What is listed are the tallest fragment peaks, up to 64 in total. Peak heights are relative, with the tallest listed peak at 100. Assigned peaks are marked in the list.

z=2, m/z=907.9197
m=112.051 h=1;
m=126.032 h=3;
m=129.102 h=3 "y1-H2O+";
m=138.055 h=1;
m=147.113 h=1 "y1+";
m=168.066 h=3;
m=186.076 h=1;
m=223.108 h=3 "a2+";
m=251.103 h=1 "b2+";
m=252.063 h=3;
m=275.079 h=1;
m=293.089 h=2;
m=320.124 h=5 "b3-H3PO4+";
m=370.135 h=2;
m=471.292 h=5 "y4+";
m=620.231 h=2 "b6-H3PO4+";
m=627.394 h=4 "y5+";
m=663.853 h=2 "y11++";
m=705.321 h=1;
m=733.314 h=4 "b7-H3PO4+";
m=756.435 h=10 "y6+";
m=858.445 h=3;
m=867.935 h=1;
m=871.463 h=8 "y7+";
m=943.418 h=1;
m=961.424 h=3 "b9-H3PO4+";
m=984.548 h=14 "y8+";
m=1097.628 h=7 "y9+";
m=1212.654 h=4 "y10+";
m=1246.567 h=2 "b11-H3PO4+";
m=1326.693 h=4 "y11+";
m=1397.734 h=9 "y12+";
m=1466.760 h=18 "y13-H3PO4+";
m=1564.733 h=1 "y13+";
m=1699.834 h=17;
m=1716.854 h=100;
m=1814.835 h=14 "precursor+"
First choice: SYS[+79.9663]ANDILDERPQVK (almost certain, 98%)
Modified residues: phosphorylation on S3
Molecular formula: C74H120N21O30P
Monoisotopic mass: 1813.8248 Da
Mass error: +0.0 ppm
Share of listed intensity explained: 47%
Backbone bonds with an ion: 11 of 14
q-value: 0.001

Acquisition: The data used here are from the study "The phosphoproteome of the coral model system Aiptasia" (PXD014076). The analysed material came from Exaiptasia diaphana. Recorded for this sample: material: whole anemones; extract: TiO2 phosphopeptide enrichment after high pH fractionation. Digestion: trypsin. Fragment m/z values are singly charged equivalents where a charge could be assigned, and as recorded otherwise.